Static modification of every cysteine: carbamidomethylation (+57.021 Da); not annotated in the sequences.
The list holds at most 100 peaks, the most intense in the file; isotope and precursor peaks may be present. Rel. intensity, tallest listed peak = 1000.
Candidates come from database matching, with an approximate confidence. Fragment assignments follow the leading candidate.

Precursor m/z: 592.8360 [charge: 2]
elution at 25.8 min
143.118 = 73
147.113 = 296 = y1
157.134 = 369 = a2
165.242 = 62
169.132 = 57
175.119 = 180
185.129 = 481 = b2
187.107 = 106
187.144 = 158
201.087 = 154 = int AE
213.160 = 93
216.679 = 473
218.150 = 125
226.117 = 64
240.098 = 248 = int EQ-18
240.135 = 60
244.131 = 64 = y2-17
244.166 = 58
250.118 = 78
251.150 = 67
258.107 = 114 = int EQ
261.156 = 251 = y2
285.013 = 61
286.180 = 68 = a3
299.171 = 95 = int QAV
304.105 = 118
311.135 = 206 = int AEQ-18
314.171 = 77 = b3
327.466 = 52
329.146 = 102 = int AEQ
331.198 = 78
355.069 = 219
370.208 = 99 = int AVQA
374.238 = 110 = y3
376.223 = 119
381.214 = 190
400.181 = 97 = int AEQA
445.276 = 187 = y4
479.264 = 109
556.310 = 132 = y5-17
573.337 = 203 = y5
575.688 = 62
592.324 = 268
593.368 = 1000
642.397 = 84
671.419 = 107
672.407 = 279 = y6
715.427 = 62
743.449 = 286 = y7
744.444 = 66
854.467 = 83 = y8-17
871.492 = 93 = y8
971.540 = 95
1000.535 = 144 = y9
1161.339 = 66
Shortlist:
* LAEQAVQAINK | high, 99%
Molecular formula: C51H89N15O17; Precursor mass error: +1.1 ppm; Bonds covered: 9 of 10; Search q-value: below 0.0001

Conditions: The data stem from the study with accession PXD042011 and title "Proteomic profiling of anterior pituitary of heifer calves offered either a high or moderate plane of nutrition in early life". The sample analysed here came from Bos taurus. Sample details: material: anterior pituitary; time: 21 weeks of age. Protein cleavage by trypsin. Measured on Q Exactive HF (HCD).